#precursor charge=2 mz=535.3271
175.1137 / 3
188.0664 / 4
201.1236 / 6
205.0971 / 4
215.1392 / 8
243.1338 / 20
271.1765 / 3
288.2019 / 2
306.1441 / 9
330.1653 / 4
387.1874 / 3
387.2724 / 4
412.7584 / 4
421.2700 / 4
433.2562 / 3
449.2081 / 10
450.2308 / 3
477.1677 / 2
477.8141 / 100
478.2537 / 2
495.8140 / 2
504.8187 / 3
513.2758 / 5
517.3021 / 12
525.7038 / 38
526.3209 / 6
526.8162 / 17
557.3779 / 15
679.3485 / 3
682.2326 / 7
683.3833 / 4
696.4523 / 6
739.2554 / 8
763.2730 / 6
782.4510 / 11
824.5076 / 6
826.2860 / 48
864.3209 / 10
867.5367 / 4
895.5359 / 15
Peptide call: DIQRGLVLR, probability 0.99
Modified residues: none; Formula: C46H84N16O13; Calculated monoisotopic mass: 1068.6404 Da; Error: -0.7 ppm; Share of listed intensity explained: 50%; Bonds covered: 6 of 8; Protein match: ATP-dependent 6-phosphofructokinase, liver type (PFKL, P17858); Location: 618-626; Protein's organism: Homo sapiens
Labelled peaks:
- 201.1236: a2
- 271.1765: y2-NH3
- 288.2019: y2
- 387.2724: y3
- 412.7584: y7-NH3^2
- 421.2700: y7^2
- 477.8141: y8^2
- 513.2758: b4
- 526.3209: precursor-H2O^2
- 526.8162: precursor-NH3^2
- 557.3779: y5
- 683.3833: b6
- 696.4523: y6-NH3
- 782.4510: b7
- 824.5076: y7-NH3
- 867.5367: a8
- 895.5359: b8

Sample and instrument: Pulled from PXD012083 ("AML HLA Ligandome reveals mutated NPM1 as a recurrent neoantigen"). Sample: Homo sapiens. Sample conditions: material: peripheral blood mononuclear cells; clinical group: acute myeloid leukemia; extract: HLA-bound peptides (immunoprecipitation). Undigested sample; no protease applied. Fragmentation: CID.